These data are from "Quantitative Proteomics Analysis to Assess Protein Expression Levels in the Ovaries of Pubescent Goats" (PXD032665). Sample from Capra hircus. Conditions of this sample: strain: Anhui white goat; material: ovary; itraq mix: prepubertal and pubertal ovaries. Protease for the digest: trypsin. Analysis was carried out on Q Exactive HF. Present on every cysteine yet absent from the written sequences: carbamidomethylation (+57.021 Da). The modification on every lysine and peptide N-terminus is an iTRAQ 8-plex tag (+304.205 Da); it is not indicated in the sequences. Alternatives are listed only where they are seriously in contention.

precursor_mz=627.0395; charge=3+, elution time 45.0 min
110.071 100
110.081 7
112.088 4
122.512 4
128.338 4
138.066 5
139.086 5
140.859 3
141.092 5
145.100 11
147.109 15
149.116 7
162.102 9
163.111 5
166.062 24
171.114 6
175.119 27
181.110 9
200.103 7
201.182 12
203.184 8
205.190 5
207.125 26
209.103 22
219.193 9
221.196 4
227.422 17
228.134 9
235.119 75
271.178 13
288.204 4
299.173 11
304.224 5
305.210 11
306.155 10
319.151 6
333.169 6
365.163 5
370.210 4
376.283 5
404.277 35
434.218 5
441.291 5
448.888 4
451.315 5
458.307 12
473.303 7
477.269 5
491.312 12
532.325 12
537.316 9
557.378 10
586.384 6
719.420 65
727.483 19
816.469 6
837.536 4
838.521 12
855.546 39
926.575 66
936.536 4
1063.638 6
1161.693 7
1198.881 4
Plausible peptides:
1. VSLDPHAQVAVGILR	99%
Mods: only the fixed ones
Calculated mass: 1878.0994 Da
Mass error: -1.4 ppm
Explained intensity: 75%
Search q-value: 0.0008
Precursor neutral mass: 1878.097 Da
Order taken from the database: L3-D4, V9-A10, G12-I13
Explained peaks:
- 175.119: y1
- 288.204: y2
- 458.307: y4
- 557.378: y5
- 727.483: y7
- 855.546: y8
- 926.575: y9
- 1063.638: y10
- 532.325: y10 2+
- 404.277: b1
- 491.312: b2
- 719.420: b4
- 816.469: b5
- 477.269: b6 2+
- 271.178: y2-NH3
- 441.291: y4-NH3
- 838.521: y8-NH3
- 473.303: b2-H2O
- 586.384: b3-H2O
- 376.283: a1
- 171.114: internal VA
- 181.110: internal HA-CO
- 200.103: internal AQ
- 207.125: internal PH-CO
- 209.103: internal HA
- 228.134: internal QV
- 235.119: internal PH
- 299.173: internal AQV
- 306.155: internal PHA
- 370.210: internal AQVA
- 110.071: immonium H
- 112.088: immonium R-NH3
- 305.210: cleaved tag